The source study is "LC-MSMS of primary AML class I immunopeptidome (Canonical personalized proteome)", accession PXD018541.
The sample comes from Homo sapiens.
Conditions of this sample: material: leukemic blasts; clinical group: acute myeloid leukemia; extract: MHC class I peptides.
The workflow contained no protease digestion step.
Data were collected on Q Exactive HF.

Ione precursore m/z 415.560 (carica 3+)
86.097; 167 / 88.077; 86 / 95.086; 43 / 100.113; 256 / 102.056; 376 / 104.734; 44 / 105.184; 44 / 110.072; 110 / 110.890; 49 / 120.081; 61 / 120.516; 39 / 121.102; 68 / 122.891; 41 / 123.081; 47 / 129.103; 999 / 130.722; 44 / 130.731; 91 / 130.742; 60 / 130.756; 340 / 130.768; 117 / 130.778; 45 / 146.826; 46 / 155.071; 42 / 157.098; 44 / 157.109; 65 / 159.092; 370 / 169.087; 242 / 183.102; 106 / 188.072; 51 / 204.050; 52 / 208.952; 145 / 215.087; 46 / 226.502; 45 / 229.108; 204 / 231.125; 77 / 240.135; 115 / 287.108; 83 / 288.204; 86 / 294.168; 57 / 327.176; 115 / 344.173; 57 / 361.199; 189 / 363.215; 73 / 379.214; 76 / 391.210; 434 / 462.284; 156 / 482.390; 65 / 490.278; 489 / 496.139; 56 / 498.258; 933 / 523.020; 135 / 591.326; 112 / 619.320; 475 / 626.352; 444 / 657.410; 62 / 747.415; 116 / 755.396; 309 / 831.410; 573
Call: RSFVEKHRW
Certainty: 99%
Mods: none; Formula: C57H85N19O13; Theoretical neutral mass: 1243.6574 Da; Explained intensity: 48%; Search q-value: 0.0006; Protein match: Rho-related BTB domain-containing protein 3 (RHOBTB3, O94955)
Explained peaks: 102.056 (imm(E)), 110.072 (imm(H)), 120.081 (imm(F)), 159.092 (imm(W)), 294.168 (int(HR)), 344.173 (y2-NH3), 361.199 (y2), 363.215 (a3), 391.210 (b3), 462.284 (a4), 490.278 (b4), 498.258 (y3), 591.326 (a5), 619.320 (b5), 626.352 (y4), 747.415 (b6), 755.396 (y5)